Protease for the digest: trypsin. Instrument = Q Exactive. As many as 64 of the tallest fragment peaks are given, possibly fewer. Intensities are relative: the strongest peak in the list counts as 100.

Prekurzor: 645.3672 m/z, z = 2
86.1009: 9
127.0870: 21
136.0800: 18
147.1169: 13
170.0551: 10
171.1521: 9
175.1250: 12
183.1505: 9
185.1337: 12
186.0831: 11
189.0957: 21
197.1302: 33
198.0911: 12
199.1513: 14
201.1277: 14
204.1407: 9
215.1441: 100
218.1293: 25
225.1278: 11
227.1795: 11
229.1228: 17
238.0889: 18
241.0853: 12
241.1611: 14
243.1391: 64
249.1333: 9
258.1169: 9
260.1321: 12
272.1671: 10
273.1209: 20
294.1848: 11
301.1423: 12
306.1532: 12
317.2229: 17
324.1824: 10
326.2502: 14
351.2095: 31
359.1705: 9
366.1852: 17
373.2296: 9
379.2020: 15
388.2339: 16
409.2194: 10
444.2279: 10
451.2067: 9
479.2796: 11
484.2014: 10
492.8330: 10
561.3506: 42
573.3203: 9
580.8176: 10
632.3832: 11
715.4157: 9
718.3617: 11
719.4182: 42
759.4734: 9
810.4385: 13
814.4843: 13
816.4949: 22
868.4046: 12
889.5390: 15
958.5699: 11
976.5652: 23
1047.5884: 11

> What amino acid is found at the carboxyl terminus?
Lysine (K)

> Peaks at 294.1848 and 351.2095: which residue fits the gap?
The peaks are 57.0247 apart, matching glycine (G) with residue mass 57.0215.

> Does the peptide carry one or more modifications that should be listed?
None.

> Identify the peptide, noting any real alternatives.
ELASGLSAPIGFK - almost certain, 99%

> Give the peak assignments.
86.1009: immonium L/I
147.1169: y1
215.1441: a2
225.1278: b2-H2O
243.1391: b2
272.1671: LAS internal
294.1848: y2
351.2095: y3
561.3506: y5
632.3832: y6
719.4182: y7
814.4843: y8-H2O
889.5390: y9
958.5699: y10-H2O
976.5652: y10
1047.5884: y11